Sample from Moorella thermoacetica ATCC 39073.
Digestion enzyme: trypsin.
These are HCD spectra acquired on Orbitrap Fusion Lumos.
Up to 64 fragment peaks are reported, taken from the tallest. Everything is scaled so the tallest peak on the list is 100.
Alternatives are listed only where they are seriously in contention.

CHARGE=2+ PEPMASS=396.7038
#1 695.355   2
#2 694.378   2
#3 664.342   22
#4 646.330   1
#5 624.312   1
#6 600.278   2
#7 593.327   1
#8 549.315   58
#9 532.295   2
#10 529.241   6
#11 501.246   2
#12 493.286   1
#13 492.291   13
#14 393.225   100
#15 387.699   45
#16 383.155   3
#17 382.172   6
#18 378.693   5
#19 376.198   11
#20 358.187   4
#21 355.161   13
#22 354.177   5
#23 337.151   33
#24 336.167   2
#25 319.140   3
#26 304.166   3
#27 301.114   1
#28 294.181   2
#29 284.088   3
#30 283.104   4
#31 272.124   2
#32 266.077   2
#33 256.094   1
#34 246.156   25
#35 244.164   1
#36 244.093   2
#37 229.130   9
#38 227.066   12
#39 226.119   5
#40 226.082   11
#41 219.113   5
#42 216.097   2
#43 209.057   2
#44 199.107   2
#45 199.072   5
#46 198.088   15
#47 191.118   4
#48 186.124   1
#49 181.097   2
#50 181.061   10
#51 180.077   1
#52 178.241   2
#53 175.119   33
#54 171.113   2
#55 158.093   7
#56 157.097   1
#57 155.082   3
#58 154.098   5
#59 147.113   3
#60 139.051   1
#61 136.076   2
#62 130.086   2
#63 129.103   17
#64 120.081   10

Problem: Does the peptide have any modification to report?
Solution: Negative.

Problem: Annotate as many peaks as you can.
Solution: 175.119 = y1 | 246.156 = y2 | 393.225 = y3 | 492.291 = y4 | 549.315 = y5 | 664.342 = y6 | 244.093 = b2 | 301.114 = b3 | 158.093 = y1-NH3 | 229.130 = y2-NH3 | 376.198 = y3-NH3 | 646.330 = y6-H2O | 226.082 = b2-H2O | 227.066 = b2-NH3 | 283.104 = b3-H2O | 284.088 = b3-NH3 | 382.172 = b4-H2O | 383.155 = b4-NH3 | 529.241 = b5-H2O | 600.278 = b6-H2O | 216.097 = a2 | 387.699 = prec-H2O²⁺ | 129.103 = GV-CO internal | 157.097 = GV internal | 191.118 = FA-CO internal | 219.113 = FA internal | 272.124 = DGV internal | 304.166 = GVF internal | 120.081 = Imm-F

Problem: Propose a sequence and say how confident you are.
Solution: QDGVFAR - high, 99%

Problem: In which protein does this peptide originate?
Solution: Ketol-acid reductoisomerase (NADP(+)) (ilvC, Q2RIS6), residues 283 to 289; it is shared, with other genes numbering 2.

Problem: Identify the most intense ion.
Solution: It is y3 at m/z 393.225: the last 3 residues (FAR), charge 1+.

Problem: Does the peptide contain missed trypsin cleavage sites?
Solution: No site was missed.

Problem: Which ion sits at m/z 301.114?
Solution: The ion at m/z 301.114 is b3, corresponding to the first 3 residues (QDG), charge 1+.